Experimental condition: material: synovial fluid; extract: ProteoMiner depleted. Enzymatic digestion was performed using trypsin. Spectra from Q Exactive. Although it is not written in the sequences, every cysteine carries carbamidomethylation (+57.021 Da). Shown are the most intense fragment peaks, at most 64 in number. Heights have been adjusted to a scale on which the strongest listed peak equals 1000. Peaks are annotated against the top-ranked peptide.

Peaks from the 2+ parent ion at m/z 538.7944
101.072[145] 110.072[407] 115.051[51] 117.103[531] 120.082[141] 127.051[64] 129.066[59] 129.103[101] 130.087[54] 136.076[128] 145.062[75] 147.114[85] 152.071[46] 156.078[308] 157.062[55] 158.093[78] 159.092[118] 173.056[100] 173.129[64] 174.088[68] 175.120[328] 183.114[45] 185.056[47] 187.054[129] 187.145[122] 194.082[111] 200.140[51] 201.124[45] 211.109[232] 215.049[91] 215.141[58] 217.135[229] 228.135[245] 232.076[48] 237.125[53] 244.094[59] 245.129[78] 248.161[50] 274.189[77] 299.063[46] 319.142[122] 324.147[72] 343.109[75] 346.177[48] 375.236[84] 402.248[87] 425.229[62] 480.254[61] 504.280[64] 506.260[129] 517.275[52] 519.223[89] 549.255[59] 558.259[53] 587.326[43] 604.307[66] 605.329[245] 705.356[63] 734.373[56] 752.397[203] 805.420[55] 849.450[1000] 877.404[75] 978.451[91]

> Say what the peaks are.
- 175.120: y1 +R
- 274.189: y2 +V
- 375.236: y3 +T
- 504.280: y4 +E
- 605.329: y5 +T
- 752.397: y6 +F
- 849.450: y7 +P
- 425.229: y7 2+
- 228.135: b2 +VQ
- 158.093: y1-NH3
- 480.254: y8-H2O 2+
- 211.109: b2-NH3
- 200.140: a2
- 346.177: internal PFT
- 101.072: immonium Q
- 120.082: immonium F

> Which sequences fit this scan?
1. VQPFTETVR (confident, 99%)
Further peaks fit a co-eluting peptide: NSLWHTGDTSDQVR (3+, m/z 539.26): y3 402.248, y4 517.275, y5 604.307, y6 705.356, y8 877.404, y9 978.451